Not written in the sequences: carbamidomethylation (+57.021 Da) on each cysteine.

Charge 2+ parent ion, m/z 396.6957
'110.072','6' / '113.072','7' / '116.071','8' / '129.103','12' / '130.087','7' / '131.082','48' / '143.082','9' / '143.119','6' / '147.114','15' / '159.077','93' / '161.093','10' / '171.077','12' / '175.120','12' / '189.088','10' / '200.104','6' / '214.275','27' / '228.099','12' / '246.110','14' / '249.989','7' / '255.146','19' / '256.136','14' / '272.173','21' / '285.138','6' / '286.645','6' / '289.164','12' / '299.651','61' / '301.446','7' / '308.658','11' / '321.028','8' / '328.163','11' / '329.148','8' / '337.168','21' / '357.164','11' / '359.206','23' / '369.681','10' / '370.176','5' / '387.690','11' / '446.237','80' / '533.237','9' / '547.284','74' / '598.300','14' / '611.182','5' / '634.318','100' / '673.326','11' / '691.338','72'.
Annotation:
m/z 175.12: y1
m/z 272.17: y2
m/z 359.21: y3
m/z 446.24: y4
m/z 547.28: y5
m/z 634.32: y6
m/z 691.34: y7
m/z 159.08: b2
m/z 246.11: b3
m/z 255.15: y2-17
m/z 308.66: y6-18^2
m/z 673.33: y7-18
m/z 337.17: y7-18^2
m/z 228.10: b3-18
m/z 329.15: b4-18
m/z 131.08: a2
m/z 387.69: precursor-18^2
m/z 161.09: int. ST-28
m/z 171.08: int. ST-18
m/z 189.09: int. ST
Candidates, best first:
#1 TGSTSSPR | 99%
PTMs: none
Intensity explained: 69%
Bond coverage: 7 of 7
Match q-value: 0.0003
Protein: chymotrypsin (ctrl, Q66HW9)
Protein's organism: Danio rerio
Measured neutral mass: 791.377 Da
Order taken from the database: none

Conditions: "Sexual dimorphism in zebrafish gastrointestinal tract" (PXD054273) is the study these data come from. Sample organism: Danio rerio. The protease used was trypsin. Spectra were recorded on Q Exactive HF using HCD fragmentation.